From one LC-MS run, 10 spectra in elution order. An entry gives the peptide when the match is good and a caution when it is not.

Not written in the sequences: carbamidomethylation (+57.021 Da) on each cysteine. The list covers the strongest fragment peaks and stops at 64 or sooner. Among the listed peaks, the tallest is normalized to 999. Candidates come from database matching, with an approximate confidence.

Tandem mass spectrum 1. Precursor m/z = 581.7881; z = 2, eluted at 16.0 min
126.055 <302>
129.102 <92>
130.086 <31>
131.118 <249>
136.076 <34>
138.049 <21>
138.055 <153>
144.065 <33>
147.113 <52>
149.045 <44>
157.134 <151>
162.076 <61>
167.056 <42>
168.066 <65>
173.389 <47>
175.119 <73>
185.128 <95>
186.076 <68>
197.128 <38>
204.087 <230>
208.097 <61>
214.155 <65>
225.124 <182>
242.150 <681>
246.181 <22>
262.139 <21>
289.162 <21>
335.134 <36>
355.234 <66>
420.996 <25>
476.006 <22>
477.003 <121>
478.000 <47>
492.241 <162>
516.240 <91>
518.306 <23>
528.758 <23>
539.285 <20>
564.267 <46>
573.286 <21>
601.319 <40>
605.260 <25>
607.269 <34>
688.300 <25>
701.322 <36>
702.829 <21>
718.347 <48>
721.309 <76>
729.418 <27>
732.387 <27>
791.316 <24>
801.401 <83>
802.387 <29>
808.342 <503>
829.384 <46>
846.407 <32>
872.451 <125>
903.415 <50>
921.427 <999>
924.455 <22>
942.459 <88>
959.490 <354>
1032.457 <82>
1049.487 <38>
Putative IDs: {"LQLSNDN[HexNAc]R": "fairly confident, 90%"}
Matched peaks: 175.119 is y1 +R, 492.241 is y2 +N[HexNAc], 607.269 is y3 +D, 721.309 is y4 +N, 808.342 is y5 +S, 921.427 is y6 +L, 1049.487 is y7 +Q, 242.150 is b2 +LQ, 355.234 is b3 +L, 791.316 is y5-NH3, 903.415 is y6-H2O, 1032.457 is y7-NH3, 516.240 is y7-H2O 2+, 225.124 is b2-NH3, 539.285 is b5-NH3, 214.155 is a2

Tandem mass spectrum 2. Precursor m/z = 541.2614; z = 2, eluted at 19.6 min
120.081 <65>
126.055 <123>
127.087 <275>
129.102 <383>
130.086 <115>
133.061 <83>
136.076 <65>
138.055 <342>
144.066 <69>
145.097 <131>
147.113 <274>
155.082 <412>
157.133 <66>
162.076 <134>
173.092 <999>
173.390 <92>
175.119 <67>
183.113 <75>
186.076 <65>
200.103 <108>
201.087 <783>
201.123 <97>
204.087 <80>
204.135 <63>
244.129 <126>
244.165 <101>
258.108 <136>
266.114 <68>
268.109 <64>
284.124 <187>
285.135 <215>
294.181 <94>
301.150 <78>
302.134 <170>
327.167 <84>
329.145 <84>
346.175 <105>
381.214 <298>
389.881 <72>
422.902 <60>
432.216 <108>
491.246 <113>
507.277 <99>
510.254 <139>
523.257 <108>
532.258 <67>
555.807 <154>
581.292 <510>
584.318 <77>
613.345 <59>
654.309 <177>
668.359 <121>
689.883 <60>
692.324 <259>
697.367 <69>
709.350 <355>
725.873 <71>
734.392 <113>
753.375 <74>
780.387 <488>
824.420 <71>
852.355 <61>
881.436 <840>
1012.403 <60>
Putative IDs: {"AGEAVYSEAGK": "leaning, 70%", "AEGAVYSEAGK": "doubtful, 20%"}
These differ by one swap of neighbours.
Matched peaks for the leading candidate: 147.113 is y1 +K, 204.135 is y2 +G, 491.246 is y5 +SEA, 654.309 is y6 +Y, 753.375 is y7 +V, 824.420 is y8 +A, 258.108 is b3 +AGE, 329.145 is b4 +A, 129.102 is y1-H2O, 130.086 is y1-NH3, 301.150 is a4, 532.258 is prec-H2O 2+, 136.076 is Imm-Y

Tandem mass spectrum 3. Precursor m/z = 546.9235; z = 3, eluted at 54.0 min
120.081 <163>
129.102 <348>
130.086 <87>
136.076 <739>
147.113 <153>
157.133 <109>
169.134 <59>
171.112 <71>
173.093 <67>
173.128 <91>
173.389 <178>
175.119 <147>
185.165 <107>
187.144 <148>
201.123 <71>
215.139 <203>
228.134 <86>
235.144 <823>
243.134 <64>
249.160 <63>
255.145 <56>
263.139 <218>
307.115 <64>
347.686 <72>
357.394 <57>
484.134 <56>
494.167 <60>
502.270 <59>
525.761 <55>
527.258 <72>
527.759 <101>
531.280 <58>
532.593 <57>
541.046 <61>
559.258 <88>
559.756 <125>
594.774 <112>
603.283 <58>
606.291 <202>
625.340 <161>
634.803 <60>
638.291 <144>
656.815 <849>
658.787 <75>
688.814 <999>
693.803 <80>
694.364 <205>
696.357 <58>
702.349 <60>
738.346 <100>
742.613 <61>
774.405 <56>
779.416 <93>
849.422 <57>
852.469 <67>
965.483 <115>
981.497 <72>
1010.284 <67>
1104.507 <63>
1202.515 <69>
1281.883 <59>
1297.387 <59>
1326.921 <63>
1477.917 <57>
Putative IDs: {"YVTSAPM[Oxidation]PEPQAPGR with a sodium ion in place of a proton (+21.982 Da); the site is not settled": "leaning, 80%"}
Matched peaks: 175.119 is y1 +R, 625.340 is y6, 559.258 is y10 2+, 594.774 is y11 2+ +A, 638.291 is y12 2+ +S, 688.814 is y13 2+ +T, 738.346 is y14 2+ +V, 263.139 is b2 +YV, 527.258 is y10-CH4SO 2+, 606.291 is y12-CH4SO 2+, 656.815 is y13-CH4SO 2+, 702.349 is b7-CH4SO, 235.144 is a2, 136.076 is Imm-Y

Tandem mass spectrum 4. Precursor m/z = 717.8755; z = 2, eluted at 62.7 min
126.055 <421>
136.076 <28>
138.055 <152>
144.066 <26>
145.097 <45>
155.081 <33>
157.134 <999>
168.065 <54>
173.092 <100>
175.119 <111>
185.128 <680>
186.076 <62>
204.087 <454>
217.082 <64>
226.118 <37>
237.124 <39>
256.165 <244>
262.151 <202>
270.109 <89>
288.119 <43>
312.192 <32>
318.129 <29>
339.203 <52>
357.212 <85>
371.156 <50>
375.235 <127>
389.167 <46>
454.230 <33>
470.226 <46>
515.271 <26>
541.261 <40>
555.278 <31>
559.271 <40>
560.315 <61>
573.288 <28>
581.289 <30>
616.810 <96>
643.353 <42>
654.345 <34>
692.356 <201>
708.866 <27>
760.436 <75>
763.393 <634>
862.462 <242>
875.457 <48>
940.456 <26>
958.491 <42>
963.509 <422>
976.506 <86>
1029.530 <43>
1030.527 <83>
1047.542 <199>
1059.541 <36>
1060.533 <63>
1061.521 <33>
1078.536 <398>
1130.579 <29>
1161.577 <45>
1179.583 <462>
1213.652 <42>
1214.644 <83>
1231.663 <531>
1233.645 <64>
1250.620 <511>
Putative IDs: {"AIATDTVAN[HexNAc]LSR": "fairly confident, 90%"}
Matched peaks: 175.119 is y1 +R, 262.151 is y2 +S, 375.235 is y3 +L, 692.356 is y4 +N[HexNAc], 763.393 is y5 +A, 862.462 is y6 +V, 963.509 is y7 +T, 1078.536 is y8 +D, 1179.583 is y9 +T, 1250.620 is y10 +A, 185.128 is b2 +AI, 256.165 is b3 +A, 357.212 is b4 +T, 573.288 is b6 +DT, 1161.577 is y9-H2O, 581.289 is y9-H2O 2+, 616.810 is y10-H2O 2+, 339.203 is b4-H2O, 454.230 is b5-H2O, 555.278 is b6-H2O, 654.345 is b7-H2O, 157.134 is a2, 708.866 is prec-H2O 2+, 145.097 is int. AT-CO, 155.081 is int. AT-H2O, 173.092 is int. AT, 217.082 is int. TD, 270.109 is int. ATD-H2O, 288.119 is int. ATD, 318.129 is int. TDT, 389.167 is int. AN[HexNAc]

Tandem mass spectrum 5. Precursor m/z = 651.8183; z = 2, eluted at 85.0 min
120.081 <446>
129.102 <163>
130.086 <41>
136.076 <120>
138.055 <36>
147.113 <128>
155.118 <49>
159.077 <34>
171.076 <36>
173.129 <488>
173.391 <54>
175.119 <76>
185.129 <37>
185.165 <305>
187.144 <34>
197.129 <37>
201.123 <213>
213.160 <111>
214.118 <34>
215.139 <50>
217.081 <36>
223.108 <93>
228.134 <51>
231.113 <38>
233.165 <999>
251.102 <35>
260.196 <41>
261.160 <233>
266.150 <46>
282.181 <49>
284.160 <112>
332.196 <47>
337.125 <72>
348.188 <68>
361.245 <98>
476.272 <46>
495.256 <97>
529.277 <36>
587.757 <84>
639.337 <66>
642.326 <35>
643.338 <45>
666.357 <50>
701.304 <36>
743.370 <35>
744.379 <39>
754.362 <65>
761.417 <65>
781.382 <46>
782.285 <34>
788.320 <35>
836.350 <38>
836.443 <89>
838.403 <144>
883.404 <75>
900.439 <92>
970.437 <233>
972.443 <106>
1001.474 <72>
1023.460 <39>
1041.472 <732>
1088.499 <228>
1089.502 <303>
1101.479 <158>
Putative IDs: {"FIASEDYDTLK via the M+1 peak": "confident, 99%"}
Matched peaks: 147.113 is y1 +K, 260.196 is y2 +L, 361.245 is y3 +T, 476.272 is y4 +D, 639.337 is y5 +Y, 754.362 is y6 +D, 883.404 is y7 +E, 970.437 is y8 +S, 1041.472 is y9 +A, 261.160 is b2 +FI, 332.196 is b3 +A, 129.102 is y1-H2O, 130.086 is y1-NH3, 1023.460 is y9-H2O, 233.165 is a2, 159.077 is int. AS, 185.129 is int. IA, 187.144 is int. TL-CO, 197.129 is int. TL-H2O, 215.139 is int. TL, 217.081 is int. SE, 120.081 is Imm-F, 136.076 is Imm-Y

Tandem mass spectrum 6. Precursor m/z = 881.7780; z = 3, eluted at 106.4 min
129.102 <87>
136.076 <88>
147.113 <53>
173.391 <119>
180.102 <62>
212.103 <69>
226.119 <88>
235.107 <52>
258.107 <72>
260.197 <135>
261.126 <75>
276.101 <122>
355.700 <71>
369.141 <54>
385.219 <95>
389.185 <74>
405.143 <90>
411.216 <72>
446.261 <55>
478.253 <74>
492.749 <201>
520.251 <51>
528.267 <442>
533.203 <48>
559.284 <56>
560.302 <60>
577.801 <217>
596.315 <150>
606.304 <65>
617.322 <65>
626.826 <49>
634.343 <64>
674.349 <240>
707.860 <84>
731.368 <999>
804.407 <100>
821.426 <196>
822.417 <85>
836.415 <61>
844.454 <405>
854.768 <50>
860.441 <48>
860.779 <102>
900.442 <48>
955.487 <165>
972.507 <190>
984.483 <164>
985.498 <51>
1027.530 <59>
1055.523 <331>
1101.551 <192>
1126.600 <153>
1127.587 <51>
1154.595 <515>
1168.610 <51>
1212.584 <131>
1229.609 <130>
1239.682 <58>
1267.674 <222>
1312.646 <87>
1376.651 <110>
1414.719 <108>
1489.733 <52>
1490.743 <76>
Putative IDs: {"VERPNPQYAVLMQ[Deamidated]EQLGGANGELK via the M+1 peak": "doubtful, 35%", "VERPNPQYAVLMQEQ[Deamidated]LGGANGELK via the M+1 peak": "doubtful, 30%", "VERPNPQYAVLMQEQLGGAN[Deamidated]GELK via the M+1 peak": "doubtful, 20%"}
Matched peaks for the leading candidate: 147.113 is y1 +K, 260.197 is y2 +L, 446.261 is y4 +GE, 560.302 is y5 +N, 385.219 is b3 +VER, 596.315 is b5 +PN, 821.426 is b7 +PQ, 411.216 is b7 2+, 984.483 is b8 +Y, 492.749 is b8 2+, 1055.523 is b9 +A, 528.267 is b9 2+, 1154.595 is b10 +V, 577.801 is b10 2+, 1267.674 is b11 +L, 634.343 is b11 2+, 129.102 is y1-H2O, 804.407 is b7-NH3, 1027.530 is a9, 1126.600 is a10, 1239.682 is a11, 559.284 is int. PQYAV, 136.076 is Imm-Y

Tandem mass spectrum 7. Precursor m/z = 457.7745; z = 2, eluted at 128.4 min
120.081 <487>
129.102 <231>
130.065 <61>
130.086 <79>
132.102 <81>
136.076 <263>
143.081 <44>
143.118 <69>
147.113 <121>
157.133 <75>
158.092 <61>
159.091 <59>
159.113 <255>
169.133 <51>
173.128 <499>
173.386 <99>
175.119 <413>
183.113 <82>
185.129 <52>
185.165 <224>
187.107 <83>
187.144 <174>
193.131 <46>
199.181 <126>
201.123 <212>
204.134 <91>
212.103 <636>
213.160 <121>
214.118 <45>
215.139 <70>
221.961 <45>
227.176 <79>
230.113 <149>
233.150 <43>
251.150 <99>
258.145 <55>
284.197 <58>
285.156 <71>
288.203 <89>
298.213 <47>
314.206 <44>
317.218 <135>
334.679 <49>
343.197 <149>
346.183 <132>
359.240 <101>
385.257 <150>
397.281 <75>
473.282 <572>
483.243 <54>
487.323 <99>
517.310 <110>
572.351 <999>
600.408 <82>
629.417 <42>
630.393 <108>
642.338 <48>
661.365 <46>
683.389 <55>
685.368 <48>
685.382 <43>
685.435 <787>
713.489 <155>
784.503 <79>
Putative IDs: {"[Carbamyl]-SVIVNALR": "fairly confident, 90%"}
Matched peaks: 175.119 is y1 +R, 288.203 is y2 +L, 359.240 is y3 +A, 473.282 is y4 +N, 572.351 is y5 +V, 685.435 is y6 +I, 784.503 is y7 +V, 230.113 is b2 +[Carbamyl]-SV, 343.197 is b3 +I, 158.092 is y1-NH3, 212.103 is b2-H2O, 157.133 is int. AL-CO, 185.129 is int. AL, 185.165 is int. VI-CO, 213.160 is int. VI, 214.118 is int. VN, 285.156 is int. VNA

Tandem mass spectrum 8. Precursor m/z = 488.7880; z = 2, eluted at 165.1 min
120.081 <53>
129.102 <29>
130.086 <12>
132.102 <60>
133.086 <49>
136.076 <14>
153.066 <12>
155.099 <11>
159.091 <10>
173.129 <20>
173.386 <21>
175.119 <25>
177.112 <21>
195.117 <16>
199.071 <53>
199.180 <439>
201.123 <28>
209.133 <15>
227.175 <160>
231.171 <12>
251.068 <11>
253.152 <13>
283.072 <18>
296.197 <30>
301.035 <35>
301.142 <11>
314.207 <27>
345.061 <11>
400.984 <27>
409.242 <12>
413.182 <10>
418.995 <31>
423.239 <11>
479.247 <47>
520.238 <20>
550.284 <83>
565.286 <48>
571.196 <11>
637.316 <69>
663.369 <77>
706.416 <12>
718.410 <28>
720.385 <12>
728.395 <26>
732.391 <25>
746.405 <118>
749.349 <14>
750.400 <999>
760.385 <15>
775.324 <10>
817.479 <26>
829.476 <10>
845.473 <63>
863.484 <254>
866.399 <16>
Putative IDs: {"ILSLAPEVL with a sodium ion in place of a proton (+21.982 Da) (unlocalised)": "fairly confident, 90%"}
Matched peaks: 132.102 is y1 +L, 231.171 is y2 +V, 479.247 is y4 +PE[Cation:Na], 550.284 is y5 +A, 663.369 is y6 +L, 750.400 is y7 +S, 863.484 is y8 +L, 227.175 is b2 +IL, 314.207 is b3 +S, 746.405 is b7, 845.473 is b8 +V, 732.391 is y7-H2O, 296.197 is b3-H2O, 728.395 is b7-H2O, 199.180 is a2, 718.410 is a7, 817.479 is a8, 173.129 is int. LS-CO, 201.123 is int. LS

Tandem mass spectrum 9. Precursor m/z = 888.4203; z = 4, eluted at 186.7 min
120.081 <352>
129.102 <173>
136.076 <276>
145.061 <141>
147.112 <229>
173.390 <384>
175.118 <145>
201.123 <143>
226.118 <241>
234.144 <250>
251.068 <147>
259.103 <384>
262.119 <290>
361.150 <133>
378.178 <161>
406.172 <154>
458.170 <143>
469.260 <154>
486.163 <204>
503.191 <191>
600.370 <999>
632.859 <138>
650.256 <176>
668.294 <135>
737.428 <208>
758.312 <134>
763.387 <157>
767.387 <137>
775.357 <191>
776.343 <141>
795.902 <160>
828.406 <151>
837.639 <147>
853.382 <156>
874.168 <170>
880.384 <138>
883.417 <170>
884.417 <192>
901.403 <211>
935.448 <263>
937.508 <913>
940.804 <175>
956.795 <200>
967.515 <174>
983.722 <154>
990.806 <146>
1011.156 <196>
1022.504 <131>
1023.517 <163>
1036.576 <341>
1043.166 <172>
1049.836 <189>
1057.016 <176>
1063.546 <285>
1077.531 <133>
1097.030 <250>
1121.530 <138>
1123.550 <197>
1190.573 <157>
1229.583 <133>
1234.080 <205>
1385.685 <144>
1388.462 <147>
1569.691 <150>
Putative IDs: {"SGNFNFGAYHTLEEISQEM[Oxidation]DNLVAEHPGLVSK via the M+1 peak": "fairly confident, 85%"}
Matched peaks: 147.112 is y1 +K, 234.144 is y2 +S, 600.370 is y6, 737.428 is y7 +H, 937.508 is y9 +AE, 469.260 is y9 2+, 1036.576 is y10 +V, 763.387 is y14 2+, 935.448 is y17 2+ +SQE, 145.061 is b2 +SG, 259.103 is b3 +N, 406.172 is b4 +F, 129.102 is y1-H2O, 883.417 is y16-NH3 2+, 503.191 is b5-NH3, 650.256 is b6-NH3, 378.178 is a4, 201.123 is int. IS, 262.119 is int. NF, 120.081 is Imm-F, 136.076 is Imm-Y

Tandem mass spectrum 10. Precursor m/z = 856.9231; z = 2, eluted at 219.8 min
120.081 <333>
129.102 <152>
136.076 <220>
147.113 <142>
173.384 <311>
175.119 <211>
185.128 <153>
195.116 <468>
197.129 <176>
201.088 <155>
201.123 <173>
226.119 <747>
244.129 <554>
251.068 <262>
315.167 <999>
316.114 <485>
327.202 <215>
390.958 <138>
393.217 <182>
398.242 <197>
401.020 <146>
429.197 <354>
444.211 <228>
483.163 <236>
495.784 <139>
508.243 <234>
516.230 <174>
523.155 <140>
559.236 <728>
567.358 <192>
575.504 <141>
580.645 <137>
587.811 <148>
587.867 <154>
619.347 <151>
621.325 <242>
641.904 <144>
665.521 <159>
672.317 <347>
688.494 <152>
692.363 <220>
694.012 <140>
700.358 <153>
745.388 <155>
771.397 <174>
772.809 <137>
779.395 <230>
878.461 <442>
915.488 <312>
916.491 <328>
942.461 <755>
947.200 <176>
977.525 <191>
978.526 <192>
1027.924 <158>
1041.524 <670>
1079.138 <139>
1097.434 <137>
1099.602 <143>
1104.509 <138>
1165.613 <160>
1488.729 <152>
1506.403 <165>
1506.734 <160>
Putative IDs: {"[Carbamyl]-SIAEDIVYSALDM[Oxidation]VK": "fairly confident, 90%"}
Matched peaks: 147.113 is y1 +K, 393.217 is y3 +M[Oxidation]V, 508.243 is y4 +D, 621.325 is y5 +L, 692.363 is y6 +A, 779.395 is y7 +S, 942.461 is y8 +Y, 1041.524 is y9 +V, 244.129 is b2 +[Carbamyl]-SI, 315.167 is b3 +A, 444.211 is b4 +E, 559.236 is b5 +D, 672.317 is b6 +I, 771.397 is b7 +V, 129.102 is y1-H2O, 878.461 is y8-CH4SO, 977.525 is y9-CH4SO, 226.119 is b2-H2O, 185.128 is int. IA, 201.088 is int. AE, 316.114 is int. AED, 429.197 is int. IAED, 136.076 is Imm-Y, 978.526 is y9-CH4SO isotope

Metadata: Protease used: trypsin. The fragmentation method was HCD, and the measurements were made on Orbitrap Fusion.